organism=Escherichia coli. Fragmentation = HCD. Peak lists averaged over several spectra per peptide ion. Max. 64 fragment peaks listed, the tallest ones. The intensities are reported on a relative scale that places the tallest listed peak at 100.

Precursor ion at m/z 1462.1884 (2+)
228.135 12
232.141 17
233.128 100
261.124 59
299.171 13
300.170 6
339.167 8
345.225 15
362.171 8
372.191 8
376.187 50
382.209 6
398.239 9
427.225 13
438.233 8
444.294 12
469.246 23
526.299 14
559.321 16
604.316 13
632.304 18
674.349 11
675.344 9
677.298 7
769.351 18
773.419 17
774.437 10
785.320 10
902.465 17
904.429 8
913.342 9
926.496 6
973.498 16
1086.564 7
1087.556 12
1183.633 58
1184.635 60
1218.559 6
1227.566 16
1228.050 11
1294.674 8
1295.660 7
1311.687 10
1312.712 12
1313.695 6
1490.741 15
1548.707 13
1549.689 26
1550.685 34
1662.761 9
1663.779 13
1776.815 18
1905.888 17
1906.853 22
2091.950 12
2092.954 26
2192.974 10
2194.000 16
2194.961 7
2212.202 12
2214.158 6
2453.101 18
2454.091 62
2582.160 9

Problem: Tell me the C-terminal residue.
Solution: Residue: arginine (R).

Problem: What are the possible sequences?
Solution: VVAQGAPYTWENLC[Phospho]QPLAEVDDVLGR 0.99

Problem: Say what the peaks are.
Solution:
232.14 → y2
299.17 → VAQ internal
345.23 → y3
362.17 → PYT internal
398.24 → b4
438.23 → b5-NH3
444.29 → y4
526.30 → b6
559.32 → y5
674.35 → y6
675.34 → y6 isotope
677.30 → PYTWE internal
773.42 → y7
902.47 → y8
973.50 → y9
1183.63 → y11
1184.64 → y11 isotope
1294.67 → y12-NH3
1295.66 → y12-NH3 isotope
1311.69 → y12
1312.71 → y12 isotope
1313.70 → y12 2nd isotope

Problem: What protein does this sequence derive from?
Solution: Oligopeptidase A (prlC, P27298), residues 40 to 65.

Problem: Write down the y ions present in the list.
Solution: y2, y3, y4, y5, y6, y7, y8, y9, y11 and y12.

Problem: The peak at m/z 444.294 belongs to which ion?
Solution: Ion: y4. m/z: 444.294. Corresponds to the last 4 residues (VLGR), charge 1+.

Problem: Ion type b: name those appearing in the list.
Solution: b4 and b6.